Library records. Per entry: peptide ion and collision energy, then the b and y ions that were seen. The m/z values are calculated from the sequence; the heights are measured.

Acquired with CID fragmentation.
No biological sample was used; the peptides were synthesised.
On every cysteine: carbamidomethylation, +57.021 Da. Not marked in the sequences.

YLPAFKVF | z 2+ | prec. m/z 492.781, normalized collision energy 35
```text
166.086(3) "y1+"
277.155(35) "b2+"
354.708(100) "y6++"
410.242(2) "b7++"
445.245(1) "b4+"
708.408(77) "y6+"
819.476(5) "b7+"
```

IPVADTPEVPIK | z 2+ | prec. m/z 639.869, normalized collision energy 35
```text
211.144(4) "b2+"
310.213(4) "b3+"
357.250(18) "y3+"
381.250(4) "b4+"
449.748(1) "y8++"
456.318(16) "y4+"
485.266(1) "y9++"
496.277(8) "b5+"
583.327(100) "y11++"
585.361(3) "y5+"
597.324(12) "b6+"
682.413(26) "y6+"
783.461(16) "y7+"
823.420(12) "b8+"
898.488(19) "y8+"
922.488(14) "b9+"
969.525(33) "y9+"
1019.541(2) "b10+"
1068.594(19) "y10+"
1132.625(3) "b11+"
1165.646(3) "y11+"
```

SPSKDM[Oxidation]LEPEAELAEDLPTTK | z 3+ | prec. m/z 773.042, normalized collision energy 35
```text
248.160(1) "y2+"
349.208(2) "y3+"
446.261(46) "y4+"
452.708(2) "b8++"
494.271(1) "y9++"
559.345(8) "y5+"
565.755(4) "b10++"
601.274(7) "b11++"
658.833(1) "y12++"
662.281(1) "b6+"
665.795(11) "b12++"
674.372(14) "y6+"
707.359(28) "y13++"
722.337(30) "b13++"
757.856(32) "b14++"
803.415(24) "y7+"
822.377(13) "b15++"
828.422(1) "y15++"
874.452(30) "y8+"
879.891(22) "b16++"
901.940(1) "y16++"
904.408(29) "b8+"
936.433(100) "b17++"
959.453(1) "y17++"
984.959(4) "b18++"
987.536(10) "y9+"
1023.501(2) "y18++"
1035.483(3) "b19++"
1067.017(2) "y19++"
1086.007(10) "b20++"
1115.543(2) "y20++"
1116.578(4) "y10+"
1130.503(1) "b10+"
1187.615(2) "y11+"
1201.541(1) "b11+"
1330.583(1) "b12+"
1413.711(2) "y13+"
```

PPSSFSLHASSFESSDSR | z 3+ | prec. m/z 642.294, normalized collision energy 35
```text
262.151(44) "y2+"
276.125(4) "y5++"
282.145(2) "b3+"
340.646(2) "y6++"
369.177(2) "b4+"
377.178(2) "y3+"
414.180(4) "y7++"
427.214(51) "b8++"
457.696(3) "y8++"
462.732(32) "b9++"
464.210(10) "y4+"
501.212(1) "y9++"
506.248(24) "b10++"
516.245(2) "b5+"
536.731(4) "y10++"
549.764(10) "b11++"
551.242(25) "y5+"
603.277(5) "b6+"
605.260(19) "y11++"
623.299(9) "b12++"
661.802(2) "y12++"
680.285(24) "y6+"
687.820(32) "b13++"
705.318(4) "y13++"
716.361(17) "b7+"
731.336(7) "b14++"
774.852(1) "b15++"
778.852(2) "y14++"
822.368(11) "y15++"
827.353(26) "y7+"
832.365(100) "b16++"
853.420(12) "b8+"
865.884(15) "y16++"
875.881(5) "b17++"
914.385(54) "y8+"
924.457(3) "b9+"
1001.417(28) "y9+"
1011.489(2) "b10+"
1072.454(16) "y10+"
1098.521(2) "b11+"
1209.513(1) "y11+"
```

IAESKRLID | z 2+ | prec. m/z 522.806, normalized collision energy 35
```text
185.128(25) "b2+"
247.129(4) "y2+"
314.171(8) "b3+"
343.203(2) "b6++"
366.224(12) "y6++"
399.745(14) "b7++"
401.203(7) "b4+"
430.745(48) "y7++"
456.287(95) "b8++"
466.264(100) "y8++"
516.314(34) "y4+"
529.298(1) "b5+"
644.409(18) "y5+"
685.399(10) "b6+"
731.441(47) "y6+"
798.483(32) "b7+"
860.484(39) "y7+"
931.521(10) "y8+"
```

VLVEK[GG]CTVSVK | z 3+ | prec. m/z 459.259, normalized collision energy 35
```text
213.160(9) "b2+"
312.228(1) "b3+"
333.213(2) "y3+"
342.208(1) "b5++"
432.282(2) "y4+"
441.271(2) "b4+"
468.253(5) "y7++"
532.774(4) "y8++"
533.329(5) "y5+"
582.308(100) "y9++"
638.850(7) "y10++"
693.360(1) "y6+"
```

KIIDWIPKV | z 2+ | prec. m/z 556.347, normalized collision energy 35
```text
228.663(3) "y4++"
242.186(7) "b2+"
246.181(10) "y2+"
343.234(71) "y3+"
355.270(5) "b3+"
385.234(3) "b6++"
433.760(3) "b7++"
435.758(2) "y7++"
456.318(13) "y4+"
470.297(44) "b4+"
492.300(3) "y8++"
497.808(42) "b8++"
642.397(30) "y5+"
656.377(14) "b5+"
757.424(15) "y6+"
769.461(100) "b6+"
866.513(7) "b7+"
870.508(37) "y7+"
983.592(31) "y8+"
994.608(5) "b8+"
```